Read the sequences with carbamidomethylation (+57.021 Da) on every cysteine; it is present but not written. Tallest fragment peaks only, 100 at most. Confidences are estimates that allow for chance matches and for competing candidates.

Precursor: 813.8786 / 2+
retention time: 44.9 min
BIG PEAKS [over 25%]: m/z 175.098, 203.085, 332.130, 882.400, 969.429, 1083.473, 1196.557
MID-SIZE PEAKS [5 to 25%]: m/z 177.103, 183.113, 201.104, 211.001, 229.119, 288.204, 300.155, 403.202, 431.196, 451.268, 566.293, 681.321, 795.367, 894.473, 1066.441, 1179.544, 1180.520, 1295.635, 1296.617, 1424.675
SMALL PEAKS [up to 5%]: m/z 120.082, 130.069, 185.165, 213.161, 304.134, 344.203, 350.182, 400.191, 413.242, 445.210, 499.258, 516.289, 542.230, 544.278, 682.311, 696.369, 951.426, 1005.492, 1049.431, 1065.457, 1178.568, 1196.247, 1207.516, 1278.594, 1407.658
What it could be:
1. MAEVLNSSNDDYIR, confident
Modifications: none | Formula: C67H107N19O26S | Explained intensity: 81% | Bond coverage: 11 of 13 | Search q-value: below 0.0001 | Protein's organism: Brucella abortus | Residues whose order the peaks leave open: M1-A2, I13-R14
Ions assigned: 288.204 [y2], 451.268 [y3], 566.293 [y4], 681.321 [y5], 795.367 [y6], 882.400 [y7], 969.429 [y8], 1083.473 [y9], 1196.557 [y10], 1295.635 [y11], 1424.675 [y12], 203.085 [b2], 332.130 [b3], 431.196 [b4], 544.278 [b5], 951.426 [y8-H2O], 1065.457 [y9-H2O], 1066.441 [y9-NH3], 1179.544 [y10-NH3], 1278.594 [y11-NH3], 1407.658 [y12-NH3], 304.134 [a3], 403.202 [a4], 516.289 [a5], 185.165 [VL-CO internal], 213.161 [VL internal], 229.119 [EV internal], 300.155 [AEV internal], 413.242 [AEVL internal]

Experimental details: The sample analysed here came from Brucella abortus. Conditions of this sample: strain: 104-M; material: cells. Digestion: trypsin. MS instrument: Q Exactive.